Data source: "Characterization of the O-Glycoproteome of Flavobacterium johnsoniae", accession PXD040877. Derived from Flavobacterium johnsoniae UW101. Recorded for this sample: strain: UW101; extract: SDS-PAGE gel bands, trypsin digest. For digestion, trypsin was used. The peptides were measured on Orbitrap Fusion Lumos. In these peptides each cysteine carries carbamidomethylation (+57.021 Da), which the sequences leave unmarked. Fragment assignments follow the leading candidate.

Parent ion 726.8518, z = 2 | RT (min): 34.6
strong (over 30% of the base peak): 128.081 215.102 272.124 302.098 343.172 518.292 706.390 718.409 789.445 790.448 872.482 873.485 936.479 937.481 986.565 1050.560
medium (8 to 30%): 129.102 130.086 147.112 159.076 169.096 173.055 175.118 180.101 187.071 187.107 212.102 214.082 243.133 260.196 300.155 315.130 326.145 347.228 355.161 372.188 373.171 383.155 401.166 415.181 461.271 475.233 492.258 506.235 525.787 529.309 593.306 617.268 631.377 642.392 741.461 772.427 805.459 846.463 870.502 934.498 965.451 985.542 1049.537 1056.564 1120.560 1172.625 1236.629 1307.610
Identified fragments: 175.12 = y1 +R; 492.26 = y4 +GM[Oxidation]L; 593.31 = y5 +T; 706.39 = y6 +L; 805.46 = y7 +V; 934.50 = y8 +E; 1120.56 = y10 +AD; 475.23 = y4-NH3; 529.31 = y5-CH4SO; 642.39 = y6-CH4SO; 741.46 = y7-CH4SO; 870.50 = y8-CH4SO; 1056.56 = y10-CH4SO; 214.08 = b3-H2O; 315.13 = b4-H2O
Candidates, best first:
1. SSGTADEVLTGM[Oxidation]LR, 90%
Formula: C58H101N17O24S | Calculated mass: 1451.6926 Da | Precursor mass error: -2.4 ppm | Bond coverage: 7 of 13 | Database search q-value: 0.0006 | Source protein: DNA helicase RecQ (Fjoh_0281, A5FNA4) | Residues: 532-545 | Measured neutral mass: 1451.689 Da | Order not fixed by the main ion series: S1-T4, A5-D6, G11-L13
Probably co-isolated: VDGELM[Oxidation]ASLGNSIK (2+), giving 147.11 = y1; 215.10 = b2; 260.20 = y2; 272.12 = b3; 347.23 = y3; 401.17 = b4; 461.27 = y4; 518.29 = y5; 631.38 = y6; 718.41 = y7; 789.45 = y8; 936.48 = y9